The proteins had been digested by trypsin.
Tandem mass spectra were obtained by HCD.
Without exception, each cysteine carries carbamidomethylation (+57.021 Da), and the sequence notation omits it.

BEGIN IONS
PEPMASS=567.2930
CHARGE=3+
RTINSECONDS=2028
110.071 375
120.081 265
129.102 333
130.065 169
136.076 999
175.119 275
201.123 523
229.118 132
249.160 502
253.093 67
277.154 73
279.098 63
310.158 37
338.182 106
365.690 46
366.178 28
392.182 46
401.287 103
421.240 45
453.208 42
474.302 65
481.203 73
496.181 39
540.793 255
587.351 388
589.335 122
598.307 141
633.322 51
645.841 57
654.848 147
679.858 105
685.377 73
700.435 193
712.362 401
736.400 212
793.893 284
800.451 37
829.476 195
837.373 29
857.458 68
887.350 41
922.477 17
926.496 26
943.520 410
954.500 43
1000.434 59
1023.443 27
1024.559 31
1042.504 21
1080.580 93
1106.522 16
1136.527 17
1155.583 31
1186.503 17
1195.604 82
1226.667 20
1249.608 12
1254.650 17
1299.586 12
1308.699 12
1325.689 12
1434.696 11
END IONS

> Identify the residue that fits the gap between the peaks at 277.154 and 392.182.
The gap amounts to 115.028; the matching residue is aspartate (D) at residue mass 115.027.

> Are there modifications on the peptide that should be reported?
Yes, namely deamidation on N5.

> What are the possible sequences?
LYDLN[Deamidated]HNEIGELIR
Posterior probability: 99%

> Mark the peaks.
y1 = 175.119, y3 = 401.287, y5 = 587.351, y6 = 700.435, y7 = 829.476, y8 = 943.520, y9 = 1080.580, y9²⁺ = 540.793, y10 = 1195.604, y10²⁺ = 598.307, y11 = 1308.699, y11²⁺ = 654.848, y12²⁺ = 712.362, y13²⁺ = 793.893, b2 = 277.154, b3 = 392.182, b8 = 1000.434, b11 = 1299.586, y8-NH3 = 926.496, y11-H2O²⁺ = 645.841, a2 = 249.160, int. DL-CO = 201.123, int. DL = 229.118, int. N[Deamidated]H = 253.093, int. YD = 279.098, int. LN[Deamidated]H = 366.178, int. DLN[Deamidated]H = 481.203, int. N[Deamidated]HNE = 496.181, immonium H = 110.071, immonium Y = 136.076

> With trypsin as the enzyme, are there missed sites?
Count: 0.

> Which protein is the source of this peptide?
U5 small nuclear ribonucleoprotein 200 kDa helicase (SNRNP200, O75643), residues 1153 to 1166.

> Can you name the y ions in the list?
y1, y3, y5, y6, y7, y8, y9, y10, y11, y12 and y13.